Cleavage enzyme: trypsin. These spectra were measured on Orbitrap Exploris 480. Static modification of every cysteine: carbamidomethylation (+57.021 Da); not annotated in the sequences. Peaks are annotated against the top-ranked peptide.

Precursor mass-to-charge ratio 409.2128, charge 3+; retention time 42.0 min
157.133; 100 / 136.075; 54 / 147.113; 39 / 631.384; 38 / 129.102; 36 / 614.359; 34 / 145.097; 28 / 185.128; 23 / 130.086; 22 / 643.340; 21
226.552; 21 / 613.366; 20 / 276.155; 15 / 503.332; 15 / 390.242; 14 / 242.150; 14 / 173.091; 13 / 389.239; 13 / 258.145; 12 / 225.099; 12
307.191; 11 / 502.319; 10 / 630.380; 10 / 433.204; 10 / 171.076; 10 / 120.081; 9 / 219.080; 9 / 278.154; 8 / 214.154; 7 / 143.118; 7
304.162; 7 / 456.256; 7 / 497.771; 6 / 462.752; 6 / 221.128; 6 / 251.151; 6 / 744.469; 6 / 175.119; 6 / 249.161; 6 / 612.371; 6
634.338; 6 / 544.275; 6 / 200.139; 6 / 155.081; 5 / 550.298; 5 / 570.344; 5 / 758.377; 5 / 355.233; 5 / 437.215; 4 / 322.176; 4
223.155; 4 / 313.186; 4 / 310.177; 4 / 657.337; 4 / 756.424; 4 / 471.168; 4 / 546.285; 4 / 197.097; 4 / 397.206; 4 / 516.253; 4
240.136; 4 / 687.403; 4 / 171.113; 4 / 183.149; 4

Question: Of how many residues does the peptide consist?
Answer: Its length is 11 residues.

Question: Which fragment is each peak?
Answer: 147.113 y1 +K, 278.154 y2 +M, 657.337 y5 +HLE, 462.752 y8^2 +GPL, 173.091 b2 +TA, 129.102 y1-H2O, 130.086 y1-NH3, 155.081 b2-H2O, 145.097 a2

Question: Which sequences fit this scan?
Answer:
  TAEGPLHLEMK (very strong)

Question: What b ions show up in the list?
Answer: b2.

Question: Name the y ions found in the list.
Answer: y1, y2, y5 and y8.

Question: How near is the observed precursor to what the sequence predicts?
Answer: The m/z should be 409.2130 in theory, so the error is -0.6 ppm.

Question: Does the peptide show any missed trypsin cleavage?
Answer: None were missed.